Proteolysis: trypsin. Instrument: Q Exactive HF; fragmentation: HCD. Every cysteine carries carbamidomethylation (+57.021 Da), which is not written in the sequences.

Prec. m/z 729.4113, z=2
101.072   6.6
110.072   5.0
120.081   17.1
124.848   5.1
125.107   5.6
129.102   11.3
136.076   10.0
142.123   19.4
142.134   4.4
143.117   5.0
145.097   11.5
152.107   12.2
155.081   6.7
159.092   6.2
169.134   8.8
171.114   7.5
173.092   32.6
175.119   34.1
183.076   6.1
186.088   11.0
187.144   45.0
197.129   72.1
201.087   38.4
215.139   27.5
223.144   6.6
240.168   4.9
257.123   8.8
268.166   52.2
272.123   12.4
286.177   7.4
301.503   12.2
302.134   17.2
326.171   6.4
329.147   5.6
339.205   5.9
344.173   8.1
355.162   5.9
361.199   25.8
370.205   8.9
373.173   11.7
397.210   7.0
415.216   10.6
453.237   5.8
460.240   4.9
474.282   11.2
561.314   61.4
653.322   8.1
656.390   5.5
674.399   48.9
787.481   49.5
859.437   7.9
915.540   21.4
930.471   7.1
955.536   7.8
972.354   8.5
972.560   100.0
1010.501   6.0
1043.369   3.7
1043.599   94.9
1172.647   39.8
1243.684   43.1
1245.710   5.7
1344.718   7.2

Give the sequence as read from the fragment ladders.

The precursor is at m/z 729.4113, its charge is 2+, and its neutral mass is 1456.808 Da.

y ions: C-terminus first, starting mass water plus a proton (19.018):
y1 175.119: +156.101 = R
y2 361.199: +186.080 = W
y3 474.282: +113.083 = L/I
y4 561.314: +87.032 = S
y5 674.399: +113.085 = L/I
y6 787.481: +113.082 = L/I
y7 915.540: +128.059 = Q
y8 972.560: +57.020 = G
y9 1043.599: +71.039 = A
y10 1172.647: +129.048 = E
y11 1243.684: +71.037 = A
y12 1344.718: +101.034 = T
The whole peptide (MH+) lies 113.10 above the last y ion, matching L/I

The b ions, taken from the N-terminus, build up from a proton (1.007):
b2 215.139: +214.132 = possibly L/I + T (order not shown)
b3 286.177: +71.038 = A
b4 415.216: +129.039 = E

LTAEAGQLLSIWR matches; calculated mass 1456.804 Da. Note that the steps do not separate L from I.

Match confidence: very high
Peak identities:
101.072: immonium Q
145.097: int TA-CO
155.081: int TA-H2O
159.092: immonium W
173.092: int TA
175.119: y1
183.076: int AE-H2O
186.088: int GQ
187.144: a2
197.129: b2-H2O
201.087: int AE
215.139: b2
257.123: int AGQ
268.166: b3-H2O
272.123: int AEA
286.177: b3
302.134: int TAE
329.147: int AEAG
344.173: y2-NH3
361.199: y2
373.173: int TAEA
397.210: b4-H2O
415.216: b4
474.282: y3
561.314: y4
653.322: b7-H2O
656.390: y5-H2O
674.399: y5
787.481: y6
915.540: y7
955.536: y8-NH3
972.560: y8
1043.599: y9
1172.647: y10
1243.684: y11
1344.718: y12